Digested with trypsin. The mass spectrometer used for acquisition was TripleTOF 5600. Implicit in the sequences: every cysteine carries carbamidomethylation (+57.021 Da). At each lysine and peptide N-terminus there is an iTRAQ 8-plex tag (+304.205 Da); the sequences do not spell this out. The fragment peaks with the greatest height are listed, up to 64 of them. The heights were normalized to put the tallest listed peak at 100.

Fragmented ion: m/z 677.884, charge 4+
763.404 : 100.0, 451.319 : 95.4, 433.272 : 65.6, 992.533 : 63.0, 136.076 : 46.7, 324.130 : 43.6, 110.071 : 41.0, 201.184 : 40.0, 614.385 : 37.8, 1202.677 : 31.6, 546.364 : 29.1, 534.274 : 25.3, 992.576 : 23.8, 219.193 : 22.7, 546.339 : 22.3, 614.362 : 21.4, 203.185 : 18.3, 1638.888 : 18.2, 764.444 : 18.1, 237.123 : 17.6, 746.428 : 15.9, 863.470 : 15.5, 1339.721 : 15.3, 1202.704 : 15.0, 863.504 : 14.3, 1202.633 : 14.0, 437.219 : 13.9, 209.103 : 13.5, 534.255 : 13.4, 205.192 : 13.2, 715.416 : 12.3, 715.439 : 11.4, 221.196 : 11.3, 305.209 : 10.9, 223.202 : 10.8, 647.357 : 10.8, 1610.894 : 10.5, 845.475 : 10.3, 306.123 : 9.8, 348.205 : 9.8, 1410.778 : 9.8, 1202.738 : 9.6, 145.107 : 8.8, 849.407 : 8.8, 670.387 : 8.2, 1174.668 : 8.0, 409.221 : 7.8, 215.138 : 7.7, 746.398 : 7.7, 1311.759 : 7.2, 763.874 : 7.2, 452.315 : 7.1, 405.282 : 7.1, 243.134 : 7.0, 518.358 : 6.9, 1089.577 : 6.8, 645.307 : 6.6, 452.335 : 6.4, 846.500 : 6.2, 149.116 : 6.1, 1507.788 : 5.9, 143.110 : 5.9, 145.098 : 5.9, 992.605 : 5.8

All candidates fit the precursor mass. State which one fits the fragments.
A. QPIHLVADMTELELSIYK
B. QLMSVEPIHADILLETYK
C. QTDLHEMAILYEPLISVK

The answer is QLMSVEPIHADILLETYK, option B. Ion types: b and y; matched: 5 for A, 13 for B and 2 for C.

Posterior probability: 99%
Peak labels: 110.07 (H immonium), 136.08 (Y immonium), 209.10 (internal HA), 215.14 (internal LE-CO), 243.13 (internal LE), 324.13 (internal HAD), 348.21 (internal PIH), 405.28 (a(1)), 433.27 (b(1)), 437.22 (internal IHAD), 451.32 (y(1)), 518.36 (a(2)), 546.36 (b(2)), 614.39 (y(2)), 715.44 (y(3)), 746.43 (b(4)-H2O), 763.40 (b(11)^2), 845.48 (b(5)-H2O), 863.50 (b(5)), 992.53 (b(6)), 1089.58 (b(7)), 1202.68 (b(8)), 1339.72 (b(9)), 1410.78 (b(10)), 1507.79 (b(11)-H2O), 1610.89 (a(12)), 1638.89 (b(12))